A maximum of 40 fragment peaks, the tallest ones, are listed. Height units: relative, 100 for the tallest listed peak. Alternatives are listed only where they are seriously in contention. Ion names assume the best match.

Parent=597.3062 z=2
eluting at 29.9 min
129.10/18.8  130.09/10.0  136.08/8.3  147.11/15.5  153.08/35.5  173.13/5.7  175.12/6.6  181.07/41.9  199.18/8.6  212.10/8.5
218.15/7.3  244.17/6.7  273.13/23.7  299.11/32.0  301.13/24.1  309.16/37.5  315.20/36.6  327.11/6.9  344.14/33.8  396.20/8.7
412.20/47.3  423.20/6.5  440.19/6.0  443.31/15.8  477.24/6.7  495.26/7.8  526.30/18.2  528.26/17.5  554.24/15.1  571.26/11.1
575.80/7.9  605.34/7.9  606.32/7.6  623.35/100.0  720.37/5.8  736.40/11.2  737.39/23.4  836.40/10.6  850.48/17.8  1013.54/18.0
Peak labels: 147.11: y1 | 218.15: y2 | 315.20: y3 | 526.30: y5 | 623.35: y6 | 737.39: y7 | 850.48: y8 | 1013.54: y9 | 181.07: b1 | 344.14: b2 | 571.26: b4 | 129.10: y1-H2O | 130.09: y1-NH3 | 606.32: y6-NH3 | 720.37: y7-NH3 | 554.24: b4-NH3 | 153.08: a1 | 212.10: int. NP | 309.16: int. NPP | 423.20: int. NPPN | 477.24: int. PPNPA | 136.08: imm Y
Plausible peptides:
  [+43.0058]-HYINPPNPAK - 99%
Elemental formula: C54H80N16O15; Error: -0.9 ppm; Explained intensity: 66%; Protein match: mRNA export factor RAE1 (RAE1, P78406); Protein positions: 243-252; Taxon: Homo sapiens; Neutral mass: 1192.598 Da; Stretches of unproven order: P6-N7

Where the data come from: Sample organism: Homo sapiens. The sample: clinical group: histologically normal; time: adult; material: CD4+ T cells; extract: basic reversed-phase peptide fractionation; method: basic reversed-phase fractionation, LTQ Orbitrap Elite; fraction: 15. Fragmented by HCD.